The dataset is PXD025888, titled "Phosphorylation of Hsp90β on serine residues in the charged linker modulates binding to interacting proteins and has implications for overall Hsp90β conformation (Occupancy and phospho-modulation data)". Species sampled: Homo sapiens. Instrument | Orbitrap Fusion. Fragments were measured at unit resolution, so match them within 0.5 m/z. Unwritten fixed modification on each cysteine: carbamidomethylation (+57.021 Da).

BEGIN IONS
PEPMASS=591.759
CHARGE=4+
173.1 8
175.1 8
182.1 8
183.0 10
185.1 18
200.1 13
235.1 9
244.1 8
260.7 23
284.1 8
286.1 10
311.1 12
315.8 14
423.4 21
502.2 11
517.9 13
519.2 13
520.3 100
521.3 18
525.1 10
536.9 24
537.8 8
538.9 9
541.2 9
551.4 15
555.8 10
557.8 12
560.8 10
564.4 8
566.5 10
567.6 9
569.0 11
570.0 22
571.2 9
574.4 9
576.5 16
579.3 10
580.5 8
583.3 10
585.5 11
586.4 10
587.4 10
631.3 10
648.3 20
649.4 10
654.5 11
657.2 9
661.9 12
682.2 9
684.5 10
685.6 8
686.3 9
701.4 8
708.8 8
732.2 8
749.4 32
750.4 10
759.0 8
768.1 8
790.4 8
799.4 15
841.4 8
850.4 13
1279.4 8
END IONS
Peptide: QAQGDSTEMHGENETTQPHTR[Label:13C(6)15N(4)]
Confidence: 0.99
PTMs: a heavy SILAC label on R21; Calculated monoisotopic mass: 2363.0072 Da; Intensity explained: 41%; Cleavages seen: 9 of 20; Organism: Homo sapiens; Stretches of unproven order: Q1-A2, Q3-M9, G11-E14, P18-H19
What each peak is: 520.3: y4, 749.4: y6, 260.7: y4^2, 648.3: y5, 521.3: y4 isotope, 185.1: y1, 799.4: b15-H2O^2 or b8-H2O, 850.4: y7, 200.1: b2, 311.1: b3-NH3, 183.0: b2-NH3, 649.4: y5 isotope, 750.4: y6 isotope, 631.3: y5-NH3 or y11-H2O^2, 286.1: y2, 182.1: b2-H2O, 708.8: y12^2, 1279.4: y11